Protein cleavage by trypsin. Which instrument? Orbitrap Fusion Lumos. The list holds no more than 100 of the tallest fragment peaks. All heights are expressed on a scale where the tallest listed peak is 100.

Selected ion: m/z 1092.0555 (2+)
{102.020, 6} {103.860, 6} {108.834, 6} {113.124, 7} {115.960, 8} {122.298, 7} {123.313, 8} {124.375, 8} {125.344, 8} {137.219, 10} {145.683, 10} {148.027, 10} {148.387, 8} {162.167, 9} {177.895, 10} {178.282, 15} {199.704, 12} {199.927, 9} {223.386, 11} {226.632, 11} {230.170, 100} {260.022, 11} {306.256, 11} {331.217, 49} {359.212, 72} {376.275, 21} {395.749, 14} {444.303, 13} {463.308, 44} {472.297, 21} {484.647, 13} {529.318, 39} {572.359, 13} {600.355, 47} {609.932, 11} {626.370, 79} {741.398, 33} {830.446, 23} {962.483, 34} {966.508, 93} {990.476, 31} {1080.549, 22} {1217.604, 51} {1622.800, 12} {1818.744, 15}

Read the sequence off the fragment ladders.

For the precursor at m/z 1092.0555 in charge state 2+, the neutral mass is 2182.096 Da.

y-ion ladder, read starting at the C-terminus, from H2O plus a proton (19.018):
y1 376.275: +357.257 = K(+229.16)
y2 463.308: +87.033 = S
y3 626.370: +163.062 = Y
y4 741.398: +115.028 = D
y6 966.508: +225.110 = maybe P + Q; order not shown
y7 1080.549: +114.041 = N
End of the y ladder to MH+: 1102.55 = an unassigned stretch

b ions: N-terminus first, starting mass one proton (1.007):
b1 359.212: +358.205 = E with the terminal +229.16
b2 472.297: +113.085 = L/I
b3 529.318: +57.021 = G
b4 600.355: +71.037 = A
b6 830.446: +230.091 = maybe E + T, or M + V; order not shown
b7 990.476: +160.030 = C(+57.02)
b9 1217.604: +227.128 = maybe A + R, or L/I + N, or Q + V; order not shown

From b 990.476, y 1080.549 and the neutral mass: 113.09 = L/I

Putting the steps together: (+229.16)-ELGA[230.091]C(+57.02)LN[225.110]DYSK(+229.16). This is not a full sequence. Leu and Ile weigh the same, so both are written L.

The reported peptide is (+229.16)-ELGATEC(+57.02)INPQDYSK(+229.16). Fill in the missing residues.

230.091 = TE (calculated 230.090)
225.110 = PQ (calculated 225.111)
Peptide mass: 2182.098 Da (calculated).

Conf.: 99%
Annotated peaks:
- tag ion, 230.170
- a1, 331.217
- b1, 359.212
- y1, 376.275
- a2, 444.303
- y2, 463.308
- b2, 472.297
- b3, 529.318
- a4, 572.359
- b4, 600.355
- y3, 626.370
- y4, 741.398
- b6, 830.446
- a7, 962.483
- y6, 966.508
- b7, 990.476
- y7, 1080.549
- b9, 1217.604